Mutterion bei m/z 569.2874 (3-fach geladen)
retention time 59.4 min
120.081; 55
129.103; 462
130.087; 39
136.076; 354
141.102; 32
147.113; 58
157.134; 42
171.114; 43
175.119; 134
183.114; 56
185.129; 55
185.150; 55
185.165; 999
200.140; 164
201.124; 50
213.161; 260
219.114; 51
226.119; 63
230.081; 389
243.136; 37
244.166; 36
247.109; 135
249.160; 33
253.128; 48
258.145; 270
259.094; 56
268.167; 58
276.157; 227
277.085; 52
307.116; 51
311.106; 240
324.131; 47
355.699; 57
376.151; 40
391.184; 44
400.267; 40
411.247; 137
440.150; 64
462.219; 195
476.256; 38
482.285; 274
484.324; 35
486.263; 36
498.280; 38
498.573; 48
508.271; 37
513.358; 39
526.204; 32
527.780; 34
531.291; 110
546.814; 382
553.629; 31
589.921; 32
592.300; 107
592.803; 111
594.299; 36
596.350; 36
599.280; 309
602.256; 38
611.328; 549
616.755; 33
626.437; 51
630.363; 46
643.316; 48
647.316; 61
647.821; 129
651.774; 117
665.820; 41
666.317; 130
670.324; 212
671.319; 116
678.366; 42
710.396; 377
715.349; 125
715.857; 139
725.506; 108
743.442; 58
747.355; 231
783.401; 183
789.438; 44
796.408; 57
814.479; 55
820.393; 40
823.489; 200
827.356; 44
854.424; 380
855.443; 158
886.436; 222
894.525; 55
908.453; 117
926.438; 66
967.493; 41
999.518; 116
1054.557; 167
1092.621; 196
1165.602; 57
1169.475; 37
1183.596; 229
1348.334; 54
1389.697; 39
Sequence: VIYM[Oxidation]ESLALAHADEK (99%)
Mods: oxidation on M4; Mass error: +0.6 ppm; Explained intensity: 41%; Protein's organism: Homo sapiens; Measured neutral mass: 1704.840 Da; Residues the ladder does not order: V1-I2, S6-A8
Fragment ions:
ion	m/z
y1-H2O	129.103
y1-NH3	130.087
imm Y	136.076
y1	147.113
a2	185.165
b2	213.161
y2-H2O	258.145
y2	276.157
int(HAD)	324.131
y3	391.184
int(YM[Oxidation]E)	440.150
y4	462.219
y13(3+)	498.573
y10(2+)	527.780
y11(2+)	592.300
y11(2+) 13C	592.803
y5	599.280
y12(2+)	665.820
y6	670.324
y13-CH4SO(2+)	715.349
b13(2+)	715.857
y13(2+)	747.355
y7	783.401
y10	1054.557
y11-H2O	1165.602
y11	1183.596

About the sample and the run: Organism: Homo sapiens. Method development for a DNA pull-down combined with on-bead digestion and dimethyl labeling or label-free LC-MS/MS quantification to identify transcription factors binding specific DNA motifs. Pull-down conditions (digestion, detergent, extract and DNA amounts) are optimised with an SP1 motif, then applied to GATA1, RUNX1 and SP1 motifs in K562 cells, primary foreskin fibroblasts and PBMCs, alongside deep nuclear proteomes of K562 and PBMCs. Sample details: method: label-free. Precursor fragmentation: HCD.